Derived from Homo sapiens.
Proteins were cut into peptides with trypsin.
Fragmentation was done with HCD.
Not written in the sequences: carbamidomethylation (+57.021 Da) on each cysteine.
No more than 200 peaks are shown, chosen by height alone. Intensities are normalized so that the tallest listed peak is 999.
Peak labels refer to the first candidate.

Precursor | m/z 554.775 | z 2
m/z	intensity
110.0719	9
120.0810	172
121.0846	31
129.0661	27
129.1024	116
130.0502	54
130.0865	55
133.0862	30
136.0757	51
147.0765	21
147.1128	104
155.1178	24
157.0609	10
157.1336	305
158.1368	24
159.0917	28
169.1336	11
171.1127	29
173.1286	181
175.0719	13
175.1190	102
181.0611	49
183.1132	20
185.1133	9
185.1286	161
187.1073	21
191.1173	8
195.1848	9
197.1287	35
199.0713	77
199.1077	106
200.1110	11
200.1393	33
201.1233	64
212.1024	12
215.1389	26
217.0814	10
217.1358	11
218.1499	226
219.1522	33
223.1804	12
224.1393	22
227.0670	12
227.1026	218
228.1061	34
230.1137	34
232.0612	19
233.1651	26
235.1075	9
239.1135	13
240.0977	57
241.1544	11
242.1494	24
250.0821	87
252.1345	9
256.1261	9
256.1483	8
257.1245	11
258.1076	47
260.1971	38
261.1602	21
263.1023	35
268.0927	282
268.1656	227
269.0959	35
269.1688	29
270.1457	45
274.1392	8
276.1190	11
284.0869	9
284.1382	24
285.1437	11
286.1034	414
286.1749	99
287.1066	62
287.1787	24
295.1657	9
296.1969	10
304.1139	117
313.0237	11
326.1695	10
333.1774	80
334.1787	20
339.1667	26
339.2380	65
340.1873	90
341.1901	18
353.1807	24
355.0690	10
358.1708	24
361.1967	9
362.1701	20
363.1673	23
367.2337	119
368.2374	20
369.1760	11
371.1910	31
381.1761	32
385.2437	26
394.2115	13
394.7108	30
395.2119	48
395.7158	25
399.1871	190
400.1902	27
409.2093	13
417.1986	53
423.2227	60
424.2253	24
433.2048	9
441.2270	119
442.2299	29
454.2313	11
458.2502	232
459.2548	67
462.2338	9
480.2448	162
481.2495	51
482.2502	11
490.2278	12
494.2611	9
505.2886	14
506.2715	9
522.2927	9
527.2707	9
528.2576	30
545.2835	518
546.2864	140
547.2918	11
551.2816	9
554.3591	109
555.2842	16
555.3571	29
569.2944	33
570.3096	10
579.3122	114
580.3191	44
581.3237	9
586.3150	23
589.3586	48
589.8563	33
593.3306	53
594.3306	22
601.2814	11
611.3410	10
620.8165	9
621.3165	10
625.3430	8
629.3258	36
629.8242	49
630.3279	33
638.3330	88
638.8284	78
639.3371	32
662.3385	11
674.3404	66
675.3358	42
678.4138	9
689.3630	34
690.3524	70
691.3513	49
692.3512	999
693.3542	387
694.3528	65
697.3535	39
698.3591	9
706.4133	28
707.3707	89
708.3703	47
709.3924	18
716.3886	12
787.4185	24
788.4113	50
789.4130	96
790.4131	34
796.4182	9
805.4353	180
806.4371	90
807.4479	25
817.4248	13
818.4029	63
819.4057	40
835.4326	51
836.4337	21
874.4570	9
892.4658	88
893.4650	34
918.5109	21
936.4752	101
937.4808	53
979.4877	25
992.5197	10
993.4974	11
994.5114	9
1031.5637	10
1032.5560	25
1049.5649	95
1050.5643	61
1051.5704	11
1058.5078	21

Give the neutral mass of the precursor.
Neutral mass = 2 × (m/z − 1.00728) = 1107.535 Da.

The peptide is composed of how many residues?
Residue count: 9.

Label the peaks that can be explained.
175.1190 y1
361.1967 y2
458.2502 y3
545.2835 y4
692.3512 y5
805.4353 y6
892.4658 y7
130.0502 b1
217.0814 b2
304.1139 b3
417.1986 b4
441.2270 y3-NH3
527.2707 y4-H2O
528.2576 y4-NH3
674.3404 y5-H2O
787.4185 y6-H2O
788.4113 y6-NH3
394.2115 y6-H2O++
394.7108 y6-NH3++
874.4570 y7-H2O
199.0713 b2-H2O
286.1034 b3-H2O
399.1871 b4-H2O
276.1190 a3
147.0765 int SS-CO
157.0609 int SS-H2O
173.1286 int SL-CO
175.0719 int SS
183.1132 int SL-H2O
201.1233 int SL
233.1651 int LF-CO
235.1075 int FS
261.1602 int LF
284.1382 int PW
120.0810 imm(F)
159.0917 imm(W)
121.0846 imm(F) M+1
287.1066 b3-H2O M+1
400.1902 b4-H2O M+1
442.2299 y3-NH3 M+1
459.2548 y3 M+1
546.2864 y4 M+1
547.2918 y4 M+2
693.3542 y5 M+1
694.3528 y5 M+2
806.4371 y6 M+1
807.4479 y6 M+2
893.4650 y7 M+1

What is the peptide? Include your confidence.
[Acetyl]-SSSLFSPWR
Confidence: almost certain